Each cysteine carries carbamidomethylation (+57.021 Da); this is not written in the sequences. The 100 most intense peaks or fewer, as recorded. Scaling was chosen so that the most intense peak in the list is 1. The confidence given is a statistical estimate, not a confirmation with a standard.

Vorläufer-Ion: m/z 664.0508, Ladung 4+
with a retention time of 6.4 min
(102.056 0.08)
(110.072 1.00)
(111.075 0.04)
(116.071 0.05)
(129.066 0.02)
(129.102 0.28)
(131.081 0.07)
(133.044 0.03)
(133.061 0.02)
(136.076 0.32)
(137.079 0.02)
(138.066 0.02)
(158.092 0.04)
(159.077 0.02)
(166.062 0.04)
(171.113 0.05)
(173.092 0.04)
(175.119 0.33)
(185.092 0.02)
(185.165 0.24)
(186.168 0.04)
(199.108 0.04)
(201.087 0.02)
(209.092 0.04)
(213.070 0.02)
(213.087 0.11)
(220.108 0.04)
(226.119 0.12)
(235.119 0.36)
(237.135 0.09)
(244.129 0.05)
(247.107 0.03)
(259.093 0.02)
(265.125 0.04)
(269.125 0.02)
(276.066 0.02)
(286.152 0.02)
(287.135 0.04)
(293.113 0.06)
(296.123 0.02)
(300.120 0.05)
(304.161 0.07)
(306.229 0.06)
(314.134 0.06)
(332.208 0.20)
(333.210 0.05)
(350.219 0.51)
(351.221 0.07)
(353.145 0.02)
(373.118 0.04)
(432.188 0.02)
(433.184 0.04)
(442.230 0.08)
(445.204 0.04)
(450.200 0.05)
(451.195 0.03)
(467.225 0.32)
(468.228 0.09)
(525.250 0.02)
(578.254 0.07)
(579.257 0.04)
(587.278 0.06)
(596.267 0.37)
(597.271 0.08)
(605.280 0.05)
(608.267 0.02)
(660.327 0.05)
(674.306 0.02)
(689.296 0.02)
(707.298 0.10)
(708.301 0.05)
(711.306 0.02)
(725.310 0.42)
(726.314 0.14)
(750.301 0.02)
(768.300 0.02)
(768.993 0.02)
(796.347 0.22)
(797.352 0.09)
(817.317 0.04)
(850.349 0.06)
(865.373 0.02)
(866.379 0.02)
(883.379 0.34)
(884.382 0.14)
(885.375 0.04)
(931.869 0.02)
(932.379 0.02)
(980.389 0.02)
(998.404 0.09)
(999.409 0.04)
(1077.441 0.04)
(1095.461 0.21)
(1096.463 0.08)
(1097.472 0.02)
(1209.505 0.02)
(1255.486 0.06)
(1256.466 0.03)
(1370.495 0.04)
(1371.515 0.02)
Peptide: LVHPTDKYSNKDCPDSAEEYER
How sure: 0.99
Other candidates: -
Theoretical neutral mass: 2652.1762 Da
Mass error: -0.8 ppm
Source protein: Cytoplasmic FMR1-interacting protein 1 (CYFIP1, Q7L576)
Location: 416-437
Organism: Homo sapiens
Measured neutral mass: 2652.174 Da
Residues the ladder does not order: L1-H3, P4-Y8, S9-D12
Peak annotations: 102.056 immonium E; 110.072 immonium H; 111.075 immonium H isotope; 131.081 int. SA-CO; 133.044 immonium C(cam); 136.076 immonium Y; 137.079 immonium Y isotope; 158.092 y(1)-NH3; 159.077 int. SA; 171.113 int. PT-CO; 173.092 int. AE-CO; 175.119 y(1); 185.092 int. PD-CO; 185.165 a(2); 186.168 a(2) isotope; 199.108 int. PT; 201.087 int. AE; 213.087 int. PD; 235.119 int. HP; 237.135 int. VH; 244.129 int. DK; 259.093 int. EE; 276.066 int. DC; 286.152 y(2)-H2O; 287.135 y(2)-NH3; 293.113 int. EY; 296.123 int. PTD-H2O; 300.120 int. PDS; 304.161 y(2); 314.134 int. PTD; 332.208 b(3)-H2O; 333.210 b(3)-H2O isotope; 350.219 b(3); 351.221 b(3) isotope; 373.118 int. DCP; 433.184 y(7)-H2O(2+); 442.230 int. PTDK; 445.204 int. SNKD; 450.200 y(3)-NH3; 451.195 int. HPTD; 467.225 y(3); 468.228 y(3) isotope; 578.254 y(4)-H2O; 579.257 y(4)-H2O isotope; 596.267 y(4); 597.271 y(4) isotope; 707.298 y(5)-H2O; 708.301 y(5)-H2O isotope; 725.310 y(5); 726.314 y(5) isotope; 796.347 y(6); 797.352 y(6) isotope; 850.349 y(14)(2+); 865.373 y(7)-H2O; 866.379 y(7)-H2O isotope; 883.379 y(7); 884.382 y(7) isotope; 980.389 y(8)-H2O; 998.404 y(8); 999.409 y(8) isotope; 1077.441 y(9)-H2O; 1095.461 y(9); 1096.463 y(9) isotope; 1097.472 y(9) 2nd isotope; 1255.486 y(10)

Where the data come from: The sample under study is from Homo sapiens. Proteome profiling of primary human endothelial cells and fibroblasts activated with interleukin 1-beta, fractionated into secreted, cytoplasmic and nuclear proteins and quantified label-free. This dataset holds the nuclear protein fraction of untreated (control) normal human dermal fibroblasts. Sample conditions: material: primary fibroblasts; treatment: untreated control; extract: nuclear protein fraction; method: LC-MS/MS Q Exactive, data-dependent, label-free. enzyme=trypsin. The method of fragmentation was HCD.